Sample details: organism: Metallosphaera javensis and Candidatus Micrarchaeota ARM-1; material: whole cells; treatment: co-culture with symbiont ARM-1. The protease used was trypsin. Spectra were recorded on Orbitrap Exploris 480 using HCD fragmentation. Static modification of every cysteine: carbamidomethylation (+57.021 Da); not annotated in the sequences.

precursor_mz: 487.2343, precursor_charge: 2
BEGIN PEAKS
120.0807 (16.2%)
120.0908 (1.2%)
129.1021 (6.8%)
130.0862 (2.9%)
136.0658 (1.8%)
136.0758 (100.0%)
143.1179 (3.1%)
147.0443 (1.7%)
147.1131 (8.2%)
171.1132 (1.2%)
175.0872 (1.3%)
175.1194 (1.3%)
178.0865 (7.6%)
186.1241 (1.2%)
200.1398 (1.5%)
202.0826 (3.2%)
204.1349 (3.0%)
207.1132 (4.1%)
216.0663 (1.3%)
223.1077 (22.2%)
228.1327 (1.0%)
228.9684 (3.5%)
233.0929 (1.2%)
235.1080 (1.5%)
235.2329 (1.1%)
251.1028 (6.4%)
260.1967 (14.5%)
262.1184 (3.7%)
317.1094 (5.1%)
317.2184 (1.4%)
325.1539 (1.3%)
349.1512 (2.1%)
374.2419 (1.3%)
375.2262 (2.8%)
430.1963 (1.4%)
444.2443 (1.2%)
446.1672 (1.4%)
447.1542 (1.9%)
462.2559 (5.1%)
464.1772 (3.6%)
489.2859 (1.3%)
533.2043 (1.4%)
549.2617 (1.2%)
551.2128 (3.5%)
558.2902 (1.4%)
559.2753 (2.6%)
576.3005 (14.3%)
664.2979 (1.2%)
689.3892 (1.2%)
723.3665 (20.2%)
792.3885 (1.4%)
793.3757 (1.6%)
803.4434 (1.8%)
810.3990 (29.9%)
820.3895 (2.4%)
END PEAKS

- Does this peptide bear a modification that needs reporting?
  No, there is none to report.

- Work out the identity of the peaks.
  120.0807 imm(F); 129.1021 y1-H2O; 130.0862 y1-NH3; 136.0758 imm(Y); 147.1131 y1; 202.0826 NS internal; 207.1132 SF-CO internal; 223.1077 a2; 233.0929 b2-H2O; 235.1080 SF internal; 251.1028 b2; 260.1967 y2; 262.1184 FN internal; 317.1094 NSD internal; 349.1512 SFN internal; 375.2262 y3; 430.1963 NSDL internal; 444.2443 y4-H2O; 462.2559 y4; 464.1772 FNSD internal; 558.2902 y5-H2O; 559.2753 y5-NH3; 576.3005 y5; 723.3665 y6; 792.3885 y7-H2O; 793.3757 y7-NH3; 810.3990 y7

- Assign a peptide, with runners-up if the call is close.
  - YSFNSDLK: 0.99

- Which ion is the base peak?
  The ion imm(Y) gives the peak at m/z 136.0758; it corresponds to the immonium ion of tyrosine.

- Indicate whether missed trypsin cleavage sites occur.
  No missed cleavages.